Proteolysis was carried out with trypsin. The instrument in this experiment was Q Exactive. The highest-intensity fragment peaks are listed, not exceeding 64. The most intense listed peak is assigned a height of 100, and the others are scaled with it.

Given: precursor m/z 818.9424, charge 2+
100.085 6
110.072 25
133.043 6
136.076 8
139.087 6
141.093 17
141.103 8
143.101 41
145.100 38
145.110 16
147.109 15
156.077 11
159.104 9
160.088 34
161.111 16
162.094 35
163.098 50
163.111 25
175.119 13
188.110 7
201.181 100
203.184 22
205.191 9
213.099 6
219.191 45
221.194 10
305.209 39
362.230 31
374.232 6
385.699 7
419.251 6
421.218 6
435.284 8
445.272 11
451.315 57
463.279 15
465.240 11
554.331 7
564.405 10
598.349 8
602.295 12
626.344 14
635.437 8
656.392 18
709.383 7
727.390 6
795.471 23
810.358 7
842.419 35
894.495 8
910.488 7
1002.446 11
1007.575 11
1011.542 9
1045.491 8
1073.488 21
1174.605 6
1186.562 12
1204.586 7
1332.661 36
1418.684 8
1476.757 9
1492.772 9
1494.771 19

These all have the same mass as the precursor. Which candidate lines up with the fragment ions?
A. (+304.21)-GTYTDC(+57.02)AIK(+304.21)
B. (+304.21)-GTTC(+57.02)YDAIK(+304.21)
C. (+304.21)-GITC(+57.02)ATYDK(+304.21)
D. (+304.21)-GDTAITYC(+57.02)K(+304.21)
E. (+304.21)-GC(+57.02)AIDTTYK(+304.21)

Select A ((+304.21)-GTYTDC(+57.02)AIK(+304.21)). Matching the b and y ions to the spectrum gives 15 for A, 9 for B, 3 for C, 3 for D and 3 for E.

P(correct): 0.99
Assigned peaks: y1 451.315 | y2 564.405 | y3 635.437 | y4 795.471 | y5 910.488 | y6 1011.542 | y7 1174.605 | b1 362.230 | b2 463.279 | b3 626.344 | b4 727.390 | b5 842.419 | b6 1002.446 | b7 1073.488 | b8 1186.562 | b2-H2O 445.272 | b4-H2O 709.383 | a2 435.284 | a3 598.349 | a7 1045.491 | imm. C(cam) 133.043 | imm. Y 136.076 | intact tag 305.209